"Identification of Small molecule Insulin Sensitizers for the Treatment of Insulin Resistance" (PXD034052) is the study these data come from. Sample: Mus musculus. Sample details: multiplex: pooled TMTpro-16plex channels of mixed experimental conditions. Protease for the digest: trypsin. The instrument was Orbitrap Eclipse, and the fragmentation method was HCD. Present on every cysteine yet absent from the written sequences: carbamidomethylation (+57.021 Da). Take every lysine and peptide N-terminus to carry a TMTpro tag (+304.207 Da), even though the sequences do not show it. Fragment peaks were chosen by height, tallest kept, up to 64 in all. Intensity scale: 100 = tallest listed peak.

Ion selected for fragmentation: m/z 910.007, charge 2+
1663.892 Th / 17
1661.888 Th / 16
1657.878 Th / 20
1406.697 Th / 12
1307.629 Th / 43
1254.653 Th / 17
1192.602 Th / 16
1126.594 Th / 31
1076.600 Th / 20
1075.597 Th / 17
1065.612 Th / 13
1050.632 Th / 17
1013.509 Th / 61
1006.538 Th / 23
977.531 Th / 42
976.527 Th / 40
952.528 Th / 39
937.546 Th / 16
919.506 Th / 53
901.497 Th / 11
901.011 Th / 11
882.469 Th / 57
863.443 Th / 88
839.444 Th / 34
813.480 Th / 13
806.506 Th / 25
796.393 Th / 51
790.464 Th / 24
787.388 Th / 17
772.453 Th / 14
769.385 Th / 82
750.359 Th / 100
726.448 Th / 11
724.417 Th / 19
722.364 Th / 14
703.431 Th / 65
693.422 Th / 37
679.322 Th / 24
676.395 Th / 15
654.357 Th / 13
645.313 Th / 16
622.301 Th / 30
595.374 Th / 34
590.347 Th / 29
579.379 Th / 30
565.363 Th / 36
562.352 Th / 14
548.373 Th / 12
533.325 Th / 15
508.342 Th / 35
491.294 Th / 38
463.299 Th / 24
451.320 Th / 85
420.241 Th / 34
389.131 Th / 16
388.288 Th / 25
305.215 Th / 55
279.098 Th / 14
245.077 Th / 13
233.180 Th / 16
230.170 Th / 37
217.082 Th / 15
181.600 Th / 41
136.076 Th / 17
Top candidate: WYDLMIQNK, 0.99
Modified residues: only the fixed ones
Calculated monoisotopic mass: 1817.9995 Da
Explained intensity: 34%
Bonds covered: 8 of 8
Protein: Succinate-semialdehyde dehydrogenase, mitochondrial (Aldh5a1, Q8BWF0)
Neutral mass: 1817.999 Da
Order not shown by the fragments: none
Marked peaks: 451.320 is y1, 769.385 is b3, 1013.509 is b5, 882.469 is b4, 305.215 is cleaved tag, 491.294 is b1, 693.422 is y3, 565.363 is y2, 1126.594 is b6, 806.506 is y4, 463.299 is a1, 1254.653 is b7, 136.076 is imm(Y), 1050.632 is y6, 937.546 is y5, 676.395 is y3-NH3, 654.357 is b2, 901.011 is precursor-H2O 2+, 901.497 is precursor-NH3 2+